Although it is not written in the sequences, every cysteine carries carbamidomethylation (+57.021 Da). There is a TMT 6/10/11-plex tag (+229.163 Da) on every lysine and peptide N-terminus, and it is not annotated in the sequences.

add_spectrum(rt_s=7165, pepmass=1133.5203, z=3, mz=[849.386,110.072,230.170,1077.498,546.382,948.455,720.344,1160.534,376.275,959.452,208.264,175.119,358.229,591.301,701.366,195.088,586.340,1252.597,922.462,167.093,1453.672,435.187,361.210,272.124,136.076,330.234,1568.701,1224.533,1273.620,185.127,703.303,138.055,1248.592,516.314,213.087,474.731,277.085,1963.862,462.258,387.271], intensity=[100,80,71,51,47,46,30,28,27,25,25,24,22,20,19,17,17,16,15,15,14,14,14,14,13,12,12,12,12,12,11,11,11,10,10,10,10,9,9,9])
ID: MTEEEVEM[Oxidation]LVAGHEDSNGCINYEELVR
Probability correct: 99%
Molecular formula: C138[13C]4H225N36[15N]O53S3
Precursor mass error: +2.2 ppm
Intensity explained: 68%
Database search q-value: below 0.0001
What each peak is: 110.072 H immonium; 136.076 Y immonium; 167.093 GH-CO internal; 175.119 y1; 195.088 GH internal; 230.170 whole tag; 277.085 EM[Oxidation] internal; 361.210 b1; 387.271 y3; 462.258 b2; 516.314 y4; 591.301 b3; 720.344 b4; 849.386 b5; 922.462 y7; 948.455 b6; 1077.498 b7; 1160.534 b8-CH4SO; 1224.533 b8; 1252.597 y10; 1273.620 b9-CH4SO; 1453.672 y12; 1568.701 y13
Likely also present: QLDDEEVSEFALDGLK [z=2] - 376.275 y1; 546.382 y3; 586.340 b3; 701.366 b4; 959.452 b6

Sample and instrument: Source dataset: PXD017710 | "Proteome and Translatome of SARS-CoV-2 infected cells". The sample was obtained from Homo sapiens. Experimental condition: run type: fraction series; material: cells; fraction: 2. Proteolysis: trypsin. Peptides were fragmented with HCD and the spectra were recorded on Q Exactive HF.